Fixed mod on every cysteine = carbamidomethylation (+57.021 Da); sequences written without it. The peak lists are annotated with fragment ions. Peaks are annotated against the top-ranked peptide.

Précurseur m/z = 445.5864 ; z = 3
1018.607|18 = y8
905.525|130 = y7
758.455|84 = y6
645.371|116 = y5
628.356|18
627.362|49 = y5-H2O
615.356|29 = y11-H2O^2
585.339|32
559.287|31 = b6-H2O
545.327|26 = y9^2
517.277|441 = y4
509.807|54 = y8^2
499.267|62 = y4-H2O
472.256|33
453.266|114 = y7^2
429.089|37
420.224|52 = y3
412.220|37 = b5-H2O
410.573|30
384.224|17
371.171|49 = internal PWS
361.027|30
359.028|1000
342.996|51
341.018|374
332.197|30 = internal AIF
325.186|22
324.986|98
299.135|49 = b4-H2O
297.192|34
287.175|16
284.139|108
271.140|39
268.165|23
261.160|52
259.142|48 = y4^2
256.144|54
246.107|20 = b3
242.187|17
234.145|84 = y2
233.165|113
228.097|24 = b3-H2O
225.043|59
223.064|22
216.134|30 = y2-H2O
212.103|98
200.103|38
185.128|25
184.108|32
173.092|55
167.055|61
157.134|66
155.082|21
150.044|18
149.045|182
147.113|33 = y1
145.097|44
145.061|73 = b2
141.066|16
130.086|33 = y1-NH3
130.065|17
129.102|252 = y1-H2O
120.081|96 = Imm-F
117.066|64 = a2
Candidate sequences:
1. SGTAIFLKPWSK (99%)
Mods: none | Matched intensity: 42% | Backbone bonds with an ion: 10 of 11 | Source protein: T-cell surface glycoprotein CD1b (CD1B, P29016) | Location: 62-73

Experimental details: Sample organism: Homo sapiens. Fragmentation by HCD.